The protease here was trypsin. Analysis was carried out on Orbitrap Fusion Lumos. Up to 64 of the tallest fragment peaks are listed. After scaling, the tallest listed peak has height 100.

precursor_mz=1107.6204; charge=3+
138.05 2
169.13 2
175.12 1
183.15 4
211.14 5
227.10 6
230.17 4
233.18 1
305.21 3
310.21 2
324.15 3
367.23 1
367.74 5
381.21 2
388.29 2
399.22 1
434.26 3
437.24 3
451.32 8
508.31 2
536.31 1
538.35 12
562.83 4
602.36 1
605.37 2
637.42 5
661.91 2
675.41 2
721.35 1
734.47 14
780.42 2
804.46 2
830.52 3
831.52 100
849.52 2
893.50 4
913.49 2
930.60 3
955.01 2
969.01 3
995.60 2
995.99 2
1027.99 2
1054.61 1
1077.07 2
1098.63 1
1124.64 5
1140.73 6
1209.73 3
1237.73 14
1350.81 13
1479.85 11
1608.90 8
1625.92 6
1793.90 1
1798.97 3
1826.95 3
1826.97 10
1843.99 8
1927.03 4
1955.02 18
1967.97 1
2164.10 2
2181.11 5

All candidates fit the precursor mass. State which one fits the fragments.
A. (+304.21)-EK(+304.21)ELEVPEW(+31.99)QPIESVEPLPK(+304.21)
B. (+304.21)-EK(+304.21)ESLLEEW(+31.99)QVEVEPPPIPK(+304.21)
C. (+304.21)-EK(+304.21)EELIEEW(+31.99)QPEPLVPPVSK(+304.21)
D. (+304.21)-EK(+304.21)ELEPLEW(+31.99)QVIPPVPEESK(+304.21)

C
In terms of matched b and y ions, the counts are 5 for A, 3 for B, 19 for C and 6 for D.

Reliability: 90%
Peak identities:
- 183.15: int. PL-CO
- 211.14: int. PL
- 227.10: int. PE
- 305.21: intact tag
- 310.21: y(3)-H2O²⁺
- 324.15: int. PEP
- 367.74: y(4)²⁺
- 381.21: int. PPVS
- 434.26: b(1)
- 437.24: int. PEPL
- 451.32: y(1)
- 538.35: y(2)
- 562.83: b(4)²⁺
- 637.42: y(3)
- 675.41: y(10)-NH3²⁺
- 734.47: y(4)
- 831.52: y(5)
- 930.60: y(6)
- 969.01: b(10)-H2O²⁺
- 995.60: b(3)
- 1124.64: b(4)
- 1140.73: y(8)
- 1209.73: a(5)
- 1237.73: b(5)
- 1350.81: b(6)
- 1479.85: b(7)
- 1608.90: b(8)
- 1798.97: a(9)
- 1826.97: b(9)
- 1927.03: a(10)
- 1955.02: b(10)
- 2164.10: b(12)-NH3
- 2181.11: b(12)